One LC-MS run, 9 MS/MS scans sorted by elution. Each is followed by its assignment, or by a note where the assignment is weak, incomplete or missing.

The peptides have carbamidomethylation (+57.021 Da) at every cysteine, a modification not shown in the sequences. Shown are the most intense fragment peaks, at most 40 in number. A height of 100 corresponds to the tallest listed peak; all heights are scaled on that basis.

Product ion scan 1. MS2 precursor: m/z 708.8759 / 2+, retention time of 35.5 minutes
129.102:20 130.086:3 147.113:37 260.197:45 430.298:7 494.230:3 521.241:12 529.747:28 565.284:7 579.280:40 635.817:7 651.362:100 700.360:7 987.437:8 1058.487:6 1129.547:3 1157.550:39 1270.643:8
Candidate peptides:
1) DKRGETANDAVIK, probable
Fragment ions:
129.102 20 y1-H2O
130.086 3 y1-NH3
147.113 37 y1
260.197 45 y2
430.298 7 y4
494.230 3 b9^2
521.241 12 b10-NH3^2
529.747 28 b10^2
565.284 7 ?
579.280 40 b11^2
635.817 7 b12^2
651.362 100 y12^2
700.360 7 precursor-NH3^2
987.437 8 b9
1058.487 6 b10
1129.547 3 ?
1157.550 39 b11
1270.643 8 b12

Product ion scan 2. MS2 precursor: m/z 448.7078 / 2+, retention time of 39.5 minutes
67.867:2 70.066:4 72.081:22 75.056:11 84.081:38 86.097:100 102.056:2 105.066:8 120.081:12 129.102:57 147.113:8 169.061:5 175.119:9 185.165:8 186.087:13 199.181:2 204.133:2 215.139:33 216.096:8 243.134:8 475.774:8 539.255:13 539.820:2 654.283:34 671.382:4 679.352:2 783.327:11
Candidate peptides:
1) LEDGSGYR, favoured
Fragment ions:
67.867 2 ?
70.066 4 ?
72.081 22 ?
75.056 11 ?
84.081 38 ?
86.097 100 imm L/I
102.056 2 imm E
105.066 8 ?
120.081 12 ?
129.102 57 ?
147.113 8 ?
169.061 5 ?
175.119 9 y1
185.165 8 ?
186.087 13 ?
199.181 2 ?
204.133 2 ?
215.139 33 a2
216.096 8 ?
243.134 8 b2
475.774 8 ?
539.255 13 y5
539.820 2 ?
654.283 34 y6
671.382 4 ?
679.352 2 ?
783.327 11 y7

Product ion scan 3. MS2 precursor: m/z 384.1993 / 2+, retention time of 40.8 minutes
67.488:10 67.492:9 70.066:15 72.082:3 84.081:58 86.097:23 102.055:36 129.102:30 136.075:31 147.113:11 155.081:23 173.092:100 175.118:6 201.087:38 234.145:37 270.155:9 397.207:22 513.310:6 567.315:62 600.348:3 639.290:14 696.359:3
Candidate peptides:
1) AEGLYSK, probable
Fragment ions:
67.488 10 ?
67.492 9 ?
70.066 15 ?
72.082 3 ?
84.081 58 imm K-NH3
86.097 23 imm L/I
102.055 36 imm E
129.102 30 y1-H2O
136.075 31 imm Y
147.113 11 y1
155.081 23 ?
173.092 100 a2
175.118 6 ?
201.087 38 b2
234.145 37 y2
270.155 9 ?
397.207 22 y3
513.310 6 ?
567.315 62 y5
600.348 3 ?
639.290 14 ?
696.359 3 y6

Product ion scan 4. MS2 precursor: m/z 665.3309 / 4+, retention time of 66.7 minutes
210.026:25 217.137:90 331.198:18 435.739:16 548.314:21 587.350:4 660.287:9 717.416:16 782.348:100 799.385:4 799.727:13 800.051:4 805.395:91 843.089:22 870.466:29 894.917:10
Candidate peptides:
1) MISDESDRFNPRDPKPADAGKPSK, probable
Fragment ions:
210.026 25 ?
217.137 90 a2
331.198 18 y3
435.739 16 y9^2
548.314 21 y11^2
587.350 4 y6
660.287 9 ?
717.416 16 ?
782.348 100 b13^2
799.385 4 ?
799.727 13 ?
800.051 4 ?
805.395 91 y22^3
843.089 22 y23^3
870.466 29 y9
894.917 10 b15^2

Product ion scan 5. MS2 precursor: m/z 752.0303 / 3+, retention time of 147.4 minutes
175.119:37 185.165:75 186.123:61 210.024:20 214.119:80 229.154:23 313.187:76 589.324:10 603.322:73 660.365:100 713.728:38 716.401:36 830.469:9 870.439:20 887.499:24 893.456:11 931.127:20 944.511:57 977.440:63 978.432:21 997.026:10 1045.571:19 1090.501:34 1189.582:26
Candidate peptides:
1) FNAQVTTAESCTGGGIAEAITR, probable
Fragment ions:
175.119 37 y1
185.165 75 ?
186.123 61 y3-H2O^2
210.024 20 ?
214.119 80 ?
229.154 23 ?
313.187 76 ?
589.324 10 y5
603.322 73 ?
660.365 100 y6
713.728 38 ?
716.401 36 ?
830.469 9 y8
870.439 20 ?
887.499 24 y9
893.456 11 ?
931.127 20 ?
944.511 57 y10
977.440 63 ?
978.432 21 ?
997.026 10 ?
1045.571 19 y11
1090.501 34 ?
1189.582 26 ?

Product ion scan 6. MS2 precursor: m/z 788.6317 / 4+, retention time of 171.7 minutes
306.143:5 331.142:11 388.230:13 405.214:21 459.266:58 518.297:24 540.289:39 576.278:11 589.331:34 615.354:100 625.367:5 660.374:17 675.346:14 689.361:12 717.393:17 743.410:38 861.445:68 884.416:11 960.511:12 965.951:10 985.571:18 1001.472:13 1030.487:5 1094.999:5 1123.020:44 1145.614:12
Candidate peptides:
1) IGDLSNHPYREWIGEYAGEGYQGVAAAAR as its M+1 isotope, probable
Fragment ions:
306.143 5 ?
331.142 11 ?
388.230 13 y4
405.214 21 ?
459.266 58 y5
518.297 24 ?
540.289 39 ?
576.278 11 ?
589.331 34 ?
615.354 100 y7
625.367 5 ?
660.374 17 ?
675.346 14 ?
689.361 12 ?
717.393 17 ?
743.410 38 y8
861.445 68 ?
884.416 11 b15^2
960.511 12 ?
965.951 10 b16^2
985.571 18 ?
1001.472 13 b17^2
1030.487 5 ?
1094.999 5 ?
1123.020 44 b20^2
1145.614 12 ?

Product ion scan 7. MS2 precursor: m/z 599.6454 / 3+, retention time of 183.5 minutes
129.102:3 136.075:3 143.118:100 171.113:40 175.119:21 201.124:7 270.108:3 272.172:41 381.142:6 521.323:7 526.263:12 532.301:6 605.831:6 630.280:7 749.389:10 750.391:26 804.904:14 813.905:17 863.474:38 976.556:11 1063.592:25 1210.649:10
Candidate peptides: unassigned

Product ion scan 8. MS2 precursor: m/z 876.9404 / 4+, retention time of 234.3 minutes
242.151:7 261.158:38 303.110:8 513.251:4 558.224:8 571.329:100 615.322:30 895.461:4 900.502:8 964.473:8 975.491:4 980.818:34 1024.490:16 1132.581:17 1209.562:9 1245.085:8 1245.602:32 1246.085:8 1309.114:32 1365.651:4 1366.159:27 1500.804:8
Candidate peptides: unassigned

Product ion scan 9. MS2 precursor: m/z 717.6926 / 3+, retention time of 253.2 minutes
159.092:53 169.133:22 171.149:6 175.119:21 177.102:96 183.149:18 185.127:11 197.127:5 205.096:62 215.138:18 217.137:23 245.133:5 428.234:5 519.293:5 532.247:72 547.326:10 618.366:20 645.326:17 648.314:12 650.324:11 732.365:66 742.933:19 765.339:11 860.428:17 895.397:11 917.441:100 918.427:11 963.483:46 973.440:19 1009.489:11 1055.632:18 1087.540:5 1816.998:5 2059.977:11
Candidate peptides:
1) QLGDGLFFWGIGQSLGDNAR, probable
Fragment ions:
159.092 53 imm W
169.133 22 ?
171.149 6 ?
175.119 21 y1
177.102 96 ?
183.149 18 ?
185.127 11 ?
197.127 5 ?
205.096 62 ?
215.138 18 ?
217.137 23 ?
245.133 5 ?
428.234 5 ?
519.293 5 ?
532.247 72 y5
547.326 10 ?
618.366 20 ?
645.326 17 y6
648.314 12 ?
650.324 11 ?
732.365 66 y7
742.933 19 ?
765.339 11 ?
860.428 17 y8
895.397 11 ?
917.441 100 y9
918.427 11 y17-NH3^2
963.483 46 ?
973.440 19 ?
1009.489 11 ?
1055.632 18 ?
1087.540 5 y11
1816.998 5 ?
2059.977 11 ?

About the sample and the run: The analysed material came from Pseudomonas putida KT2440. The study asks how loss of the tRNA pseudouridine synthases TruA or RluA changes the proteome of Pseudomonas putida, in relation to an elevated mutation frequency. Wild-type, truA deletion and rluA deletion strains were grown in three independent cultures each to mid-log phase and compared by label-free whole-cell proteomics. Sample details: strain: PaW85 (KT2440 isogenic); material: whole cells; genotype: truA deletion; medium: M9 glucose + casamino acids; time: mid-log phase. Digestion enzyme: trypsin. Instrument for these spectra: LTQ Orbitrap XL.